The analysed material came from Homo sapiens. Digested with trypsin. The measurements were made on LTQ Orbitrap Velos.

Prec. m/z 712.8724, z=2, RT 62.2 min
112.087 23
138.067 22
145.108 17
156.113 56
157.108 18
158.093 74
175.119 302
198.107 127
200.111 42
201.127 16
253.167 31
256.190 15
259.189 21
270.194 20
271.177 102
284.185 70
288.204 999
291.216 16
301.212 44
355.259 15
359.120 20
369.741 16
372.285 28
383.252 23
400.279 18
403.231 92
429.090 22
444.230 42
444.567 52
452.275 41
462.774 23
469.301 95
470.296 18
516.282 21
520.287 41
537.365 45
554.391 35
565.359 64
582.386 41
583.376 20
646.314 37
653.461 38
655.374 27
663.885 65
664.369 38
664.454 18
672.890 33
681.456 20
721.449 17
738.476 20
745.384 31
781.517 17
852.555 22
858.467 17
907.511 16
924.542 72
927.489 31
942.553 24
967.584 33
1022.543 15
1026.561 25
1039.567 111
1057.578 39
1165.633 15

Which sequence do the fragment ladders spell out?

Neutral precursor mass: 1423.730 Da, from m/z 712.8724 at charge 2+.

Take water plus a proton (19.018) as the start and read the y series from the C-terminus:
y1 175.119: +156.101 = R
y2 288.204: +113.085 = L/I
y3 403.231: +115.027 = D
y 646.314: +243.083 = perhaps D + Q, or E + N, or G + W (order unknown)
y 745.384: +99.070 = V
y 858.467: +113.083 = L/I
Mass difference, last y ion to MH+: 566.27 = a gap, left open

Starting from a proton (1.007), the b series reads from the N-terminus:
b1 301.212: +300.205 = R with the terminal +144.10
b2 400.279: +99.067 = V

Between the cleavages of b 400.279 and y 858.467, by the precursor mass: 167.00 = S(+79.97)

Combined: [iTRAQ4plex]-RVS[Phospho]LV<gap 243.083>DLR. These steps give only the mass of each gap. L = Leu or Ile.

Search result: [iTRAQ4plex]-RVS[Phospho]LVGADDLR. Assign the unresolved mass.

GAD accounts for the 243.083 gap (calc. 243.086).
Peptide mass: 1423.731 Da (calculated).

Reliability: firm
Labelled peaks:
- y2, 288.204
- y1, 175.119
- b9-H3PO4, 1039.567
- y2-NH3, 271.177
- b3-H3PO4, 469.301
- y3, 403.231
- y1-NH3, 158.093
- b8-H3PO4, 924.542
- parent-H3PO4++, 663.885
- b1, 301.212
- b4-H3PO4, 582.386
- b9-H3PO4++, 520.287
- y6, 646.314
- y7, 745.384
- y9-H3PO4, 927.489
- a2, 372.285
- y10-H3PO4, 1026.561
- imm(R-NH3), 112.087
- b2-NH3, 383.252
- b8-H3PO4++, 462.774
- b6-H3PO4, 738.476
- internal-GADD, 359.120
- b5-H3PO4, 681.456
- y2-H2O, 270.194
- y1-H2O, 157.108
- b3-H3PO4 isotope, 470.296
- b2, 400.279
- cleaved tag, 145.108
- y8, 858.467
- b6-H3PO4++, 369.741